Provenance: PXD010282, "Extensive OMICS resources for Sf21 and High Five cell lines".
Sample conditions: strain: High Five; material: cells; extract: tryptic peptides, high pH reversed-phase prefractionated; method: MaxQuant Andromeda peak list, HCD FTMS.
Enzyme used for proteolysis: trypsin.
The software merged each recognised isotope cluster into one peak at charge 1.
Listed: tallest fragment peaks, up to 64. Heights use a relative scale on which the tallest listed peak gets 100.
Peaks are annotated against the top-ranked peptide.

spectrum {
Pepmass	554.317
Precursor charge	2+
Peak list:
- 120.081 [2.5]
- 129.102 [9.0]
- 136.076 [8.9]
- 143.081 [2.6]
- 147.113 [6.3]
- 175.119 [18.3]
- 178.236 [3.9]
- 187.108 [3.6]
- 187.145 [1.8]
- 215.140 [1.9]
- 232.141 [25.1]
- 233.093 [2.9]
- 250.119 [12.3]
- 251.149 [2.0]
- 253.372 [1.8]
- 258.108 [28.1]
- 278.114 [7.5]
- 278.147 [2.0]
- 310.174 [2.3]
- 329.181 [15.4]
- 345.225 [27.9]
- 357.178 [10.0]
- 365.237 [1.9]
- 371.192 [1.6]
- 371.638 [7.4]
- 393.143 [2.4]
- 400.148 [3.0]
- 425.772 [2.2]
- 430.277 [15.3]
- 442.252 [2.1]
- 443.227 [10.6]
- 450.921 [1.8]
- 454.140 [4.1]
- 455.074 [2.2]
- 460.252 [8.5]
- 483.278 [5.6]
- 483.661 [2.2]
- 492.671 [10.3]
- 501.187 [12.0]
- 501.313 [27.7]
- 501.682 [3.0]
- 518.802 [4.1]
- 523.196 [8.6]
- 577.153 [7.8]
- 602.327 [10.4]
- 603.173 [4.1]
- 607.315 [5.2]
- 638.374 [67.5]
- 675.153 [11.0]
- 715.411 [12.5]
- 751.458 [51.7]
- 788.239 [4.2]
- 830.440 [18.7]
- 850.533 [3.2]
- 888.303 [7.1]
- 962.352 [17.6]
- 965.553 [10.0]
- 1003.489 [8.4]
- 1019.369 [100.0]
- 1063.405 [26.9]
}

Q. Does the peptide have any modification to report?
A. No, none to report.

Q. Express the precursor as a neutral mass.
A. 1106.619 Da, calculated as (m/z − 1.00728) × 2.

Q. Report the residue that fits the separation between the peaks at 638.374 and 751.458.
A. The residue matching the gap of 113.084 is leucine or isoleucine (L/I), residue mass 113.084.

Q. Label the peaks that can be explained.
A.
m/z 175.119: y1+ +R
m/z 430.277: y4+ +ALA
m/z 501.313: y5+ +A
m/z 638.374: y6+ +H
m/z 751.458: y7+ +L
m/z 850.533: y8+ +V
m/z 425.772: y8++
m/z 965.553: y9+ +D
m/z 483.278: y9++
m/z 518.802: y10++ +A
m/z 143.081: b2+ +AA
m/z 258.108: b3+ +D
m/z 357.178: b4+ +V
m/z 607.315: b6+ +LH
m/z 329.181: a4+

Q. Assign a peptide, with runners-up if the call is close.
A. AADVLHAALAR - 0.99

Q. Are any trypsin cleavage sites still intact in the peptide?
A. Zero.